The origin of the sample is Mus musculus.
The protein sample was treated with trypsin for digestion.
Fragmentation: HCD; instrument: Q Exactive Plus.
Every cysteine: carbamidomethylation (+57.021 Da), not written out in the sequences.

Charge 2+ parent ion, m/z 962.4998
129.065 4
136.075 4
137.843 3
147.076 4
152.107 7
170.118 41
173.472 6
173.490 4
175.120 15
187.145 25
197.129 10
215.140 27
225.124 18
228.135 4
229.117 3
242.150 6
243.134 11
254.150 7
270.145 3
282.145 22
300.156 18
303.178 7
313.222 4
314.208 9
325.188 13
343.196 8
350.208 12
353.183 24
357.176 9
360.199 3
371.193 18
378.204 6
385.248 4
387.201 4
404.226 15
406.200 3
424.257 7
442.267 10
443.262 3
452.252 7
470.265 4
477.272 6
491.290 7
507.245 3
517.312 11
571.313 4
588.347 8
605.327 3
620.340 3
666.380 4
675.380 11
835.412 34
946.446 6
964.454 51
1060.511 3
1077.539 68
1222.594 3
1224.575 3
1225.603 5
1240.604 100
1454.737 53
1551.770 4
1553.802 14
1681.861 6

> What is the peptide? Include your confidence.
EIGAVK(+86.04)YLECSALTQR
How sure: good
Alternative assignments: none close

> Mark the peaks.
129.065 is internal GA; 136.075 is Imm-Y; 175.120 is y1; 215.140 is a2; 225.124 is b2-H2O; 228.135 is internal GAV; 242.150 is internal IGA; 243.134 is b2; 282.145 is b3-H2O; 300.156 is b3; 303.178 is y2; 314.208 is internal VK(+86.04); 343.196 is a4; 350.208 is internal K(+86.04)Y-CO; 353.183 is b4-H2O; 371.193 is b4; 378.204 is internal K(+86.04)Y; 385.248 is internal AVK(+86.04); 387.201 is y3-NH3; 404.226 is y3; 406.200 is internal YLE; 442.267 is a5; 452.252 is b5-H2O; 470.265 is b5; 477.272 is internal VK(+86.04)Y; 491.290 is internal K(+86.04)YL; 517.312 is y4; 588.347 is y5; 666.380 is b6-H2O; 675.380 is y6; 835.412 is y7; 946.446 is y8-H2O; 964.454 is y8; 1060.511 is y9-NH3; 1077.539 is y9; 1222.594 is y10-H2O; 1240.604 is y10; 1454.737 is y11; 1553.802 is y12; 1681.861 is y14

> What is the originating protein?
Ras-related C3 botulinum toxin substrate 1 (Rac1, P63001), residues 148 to 163.

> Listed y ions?
y1, y2, y3, y4, y5, y6, y7, y8, y9, y10, y11, y12 and y14.

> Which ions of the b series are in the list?
b2, b3, b4 and b5.

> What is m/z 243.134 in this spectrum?
The peak at m/z 243.134 is assigned to b2, which represents the first 2 residues (EI), charge 1+.